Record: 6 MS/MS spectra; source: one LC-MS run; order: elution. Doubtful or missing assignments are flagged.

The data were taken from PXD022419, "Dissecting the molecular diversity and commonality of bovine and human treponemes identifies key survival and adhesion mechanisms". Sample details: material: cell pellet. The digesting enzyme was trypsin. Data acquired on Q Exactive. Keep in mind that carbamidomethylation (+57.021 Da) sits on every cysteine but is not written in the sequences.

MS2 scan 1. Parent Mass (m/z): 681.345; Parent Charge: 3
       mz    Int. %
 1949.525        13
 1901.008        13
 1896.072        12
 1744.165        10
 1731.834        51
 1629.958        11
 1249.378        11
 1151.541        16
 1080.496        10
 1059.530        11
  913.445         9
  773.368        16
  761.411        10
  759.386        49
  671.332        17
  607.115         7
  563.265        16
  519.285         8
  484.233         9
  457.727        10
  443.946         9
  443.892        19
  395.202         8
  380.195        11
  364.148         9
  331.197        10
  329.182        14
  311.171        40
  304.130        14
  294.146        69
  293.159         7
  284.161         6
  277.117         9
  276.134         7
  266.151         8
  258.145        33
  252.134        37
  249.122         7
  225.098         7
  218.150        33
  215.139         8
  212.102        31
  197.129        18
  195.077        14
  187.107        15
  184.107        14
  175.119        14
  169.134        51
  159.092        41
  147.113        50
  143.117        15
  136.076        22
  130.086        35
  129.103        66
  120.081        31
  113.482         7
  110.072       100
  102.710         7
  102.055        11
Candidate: NPVSVAVSHAVEAPVSEEAK with a sodium ion in place of a proton (+21.982 Da) (unlocalised) (40%)
Observed mass: 2041.013 Da
Annotation:
147.11 y1
218.15 y2
563.27 y5
759.39 y7
380.20 y7++
1151.54 y11
773.37 y15++
1731.83 y17
212.10 b2
311.17 b3
129.10 y1-H2O
130.09 y1-NH3
329.18 y3-H2O
195.08 b2-NH3
293.16 b3-H2O
294.15 b3-NH3
184.11 a2
169.13 internal PV-CO
187.11 internal VS
197.13 internal PV
225.10 internal SH
258.15 internal SVA
266.15 internal PVS-H2O
284.16 internal PVS
395.20 internal AVSH
102.06 immonium E
110.07 immonium H

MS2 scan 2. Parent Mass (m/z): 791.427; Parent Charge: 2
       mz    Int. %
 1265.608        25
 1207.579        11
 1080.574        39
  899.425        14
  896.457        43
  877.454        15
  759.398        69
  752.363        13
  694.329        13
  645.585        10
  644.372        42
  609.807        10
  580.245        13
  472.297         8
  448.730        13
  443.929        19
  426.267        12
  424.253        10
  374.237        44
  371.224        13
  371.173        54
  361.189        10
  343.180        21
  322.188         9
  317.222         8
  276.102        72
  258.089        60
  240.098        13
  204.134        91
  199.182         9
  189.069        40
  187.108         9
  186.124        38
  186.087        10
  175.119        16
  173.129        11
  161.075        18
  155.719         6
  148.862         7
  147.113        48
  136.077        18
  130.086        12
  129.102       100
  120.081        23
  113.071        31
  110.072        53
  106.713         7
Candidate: GMSLIALHN(deam)GGGVGIGK (99%)
PTMs: deamidation on N9 | Elemental formula: C68H116N20O21S | Monoisotopic mass: 1580.8345 Da | Share of listed intensity explained: 72% | Observed mass: 1580.839 Da
Annotation:
147.11 y1
204.13 y2
317.22 y3
374.24 y4
644.37 y8
759.40 y9
896.46 y10
448.73 y10++
1080.57 y12
189.07 b2
276.10 b3
1265.61 b14
129.10 y1-H2O
130.09 y1-NH3
186.12 y2-H2O
187.11 y2-NH3
258.09 b3-H2O
371.17 b4-H2O
161.08 a2
322.19 internal ALH
110.07 immonium H

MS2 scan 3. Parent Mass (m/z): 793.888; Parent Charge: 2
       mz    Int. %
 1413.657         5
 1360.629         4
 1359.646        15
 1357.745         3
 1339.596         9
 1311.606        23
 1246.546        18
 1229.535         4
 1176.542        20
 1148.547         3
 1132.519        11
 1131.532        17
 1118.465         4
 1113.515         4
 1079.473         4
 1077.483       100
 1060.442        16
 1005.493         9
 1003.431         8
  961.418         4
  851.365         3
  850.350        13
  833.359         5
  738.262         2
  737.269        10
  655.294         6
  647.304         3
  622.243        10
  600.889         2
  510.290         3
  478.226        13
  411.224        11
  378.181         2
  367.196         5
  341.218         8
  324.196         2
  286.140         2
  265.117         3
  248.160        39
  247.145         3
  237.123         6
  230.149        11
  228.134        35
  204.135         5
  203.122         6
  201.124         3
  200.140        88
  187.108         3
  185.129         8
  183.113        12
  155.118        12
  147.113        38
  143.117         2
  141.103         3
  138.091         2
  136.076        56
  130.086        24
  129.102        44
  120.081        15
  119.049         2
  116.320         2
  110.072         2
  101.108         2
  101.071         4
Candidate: NLLDGLQGEDVYTK and a sodium ion in place of a proton (+21.982 Da), position not fixed by the fragments (90%)
Observed mass: 1585.761 Da
Annotation:
147.11 y1
248.16 y2
411.22 y3
510.29 y4
647.30 y5
833.36 y7
961.42 y8
1131.53 y10
1246.55 y11
1359.65 y12
228.13 b2
341.22 b3
1077.48 b10
1176.54 b11
1339.60 b12
129.10 y1-H2O
130.09 y1-NH3
230.15 y2-H2O
1113.52 y10-H2O
1229.54 y11-NH3
324.20 b3-NH3
1060.44 b10-NH3
200.14 a2
237.12 internal YT-CO
265.12 internal YT
286.14 internal LDG
101.07 immonium Q
101.11 immonium K
136.08 immonium Y

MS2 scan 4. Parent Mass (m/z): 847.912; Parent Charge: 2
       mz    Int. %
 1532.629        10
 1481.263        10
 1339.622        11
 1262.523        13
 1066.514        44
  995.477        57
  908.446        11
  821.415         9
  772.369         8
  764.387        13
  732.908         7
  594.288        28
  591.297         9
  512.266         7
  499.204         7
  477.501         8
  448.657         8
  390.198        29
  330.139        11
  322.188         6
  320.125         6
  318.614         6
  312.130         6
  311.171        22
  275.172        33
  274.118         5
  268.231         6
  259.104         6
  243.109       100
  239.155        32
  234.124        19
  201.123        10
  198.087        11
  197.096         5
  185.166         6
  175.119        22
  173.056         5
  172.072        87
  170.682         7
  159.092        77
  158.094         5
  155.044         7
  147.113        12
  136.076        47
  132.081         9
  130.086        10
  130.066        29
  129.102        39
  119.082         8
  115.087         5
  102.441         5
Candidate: GNALSWASSGGLGFN(deam)GAK (99%)
PTMs: deamidation on N15 | Elemental formula: C74H111N21O25 | Monoisotopic mass: 1693.8060 Da | Share of listed intensity explained: 62% | Observed mass: 1693.809 Da
Annotation:
147.11 y1
275.17 y3
390.20 y4
594.29 y6
764.39 y8
821.42 y9
908.45 y10
995.48 y11
1066.51 y12
1339.62 y14
172.07 b2
243.11 b3
129.10 y1-H2O
130.09 y1-NH3
201.12 y2-NH3
155.04 b2-NH3
173.06 internal N(deam)G
274.12 internal SW
320.13 internal GFN(deam)
159.09 immonium W

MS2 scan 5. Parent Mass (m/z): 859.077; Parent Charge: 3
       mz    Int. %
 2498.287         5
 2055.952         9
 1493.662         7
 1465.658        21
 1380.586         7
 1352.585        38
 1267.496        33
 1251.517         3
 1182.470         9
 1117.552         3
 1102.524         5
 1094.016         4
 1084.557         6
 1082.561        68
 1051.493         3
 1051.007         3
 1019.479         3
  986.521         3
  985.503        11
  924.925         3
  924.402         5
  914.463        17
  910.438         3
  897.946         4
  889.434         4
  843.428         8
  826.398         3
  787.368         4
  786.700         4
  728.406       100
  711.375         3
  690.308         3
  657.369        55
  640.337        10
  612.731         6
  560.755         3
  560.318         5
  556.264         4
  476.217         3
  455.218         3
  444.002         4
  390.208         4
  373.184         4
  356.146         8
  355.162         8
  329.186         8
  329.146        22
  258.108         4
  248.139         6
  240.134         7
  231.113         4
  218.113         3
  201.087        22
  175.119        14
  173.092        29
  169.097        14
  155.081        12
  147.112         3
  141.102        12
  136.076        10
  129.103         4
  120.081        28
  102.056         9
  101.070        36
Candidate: AEQFFDSTFVGILPAADAPGINTR and a calcium ion in place of two protons (+37.947 Da), position not fixed by the fragments (90%)
Observed mass: 2574.209 Da
Annotation:
175.12 y1
390.21 y3
560.32 y5
657.37 y6
329.19 y6++
728.41 y7
843.43 y8
914.46 y9
985.50 y10
1082.56 y11
201.09 b2
329.15 b3
476.22 b4
1267.50 b11
1380.59 b12
1493.66 b13
373.18 y3-NH3
640.34 y6-NH3
711.38 y7-NH3
826.40 y8-NH3
173.09 a2
1352.59 a12
141.10 internal PA-CO
155.08 internal PG
169.10 internal PA
240.13 internal PAA
258.11 internal EQ
355.16 internal PAAD
101.07 immonium Q
102.06 immonium E
120.08 immonium F

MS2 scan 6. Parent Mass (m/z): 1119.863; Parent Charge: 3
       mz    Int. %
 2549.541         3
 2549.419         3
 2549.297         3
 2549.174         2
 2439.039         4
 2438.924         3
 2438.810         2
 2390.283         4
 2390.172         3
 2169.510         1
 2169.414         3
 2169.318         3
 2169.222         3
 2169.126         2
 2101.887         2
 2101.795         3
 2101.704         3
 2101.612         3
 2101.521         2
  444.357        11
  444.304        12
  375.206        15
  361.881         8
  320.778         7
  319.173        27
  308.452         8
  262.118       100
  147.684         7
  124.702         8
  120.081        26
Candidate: FNIISELSNEVNNTSDVLMSAMKEQEN(deam)GSR (30%) or FNIISELSNEVNNTSDVLMSAMKEQENGSR at M+1 (15%)
Observed mass: 3356.567 Da
Annotation, assuming the first:
319.17 y3
262.12 b2
375.21 b3
120.08 immonium F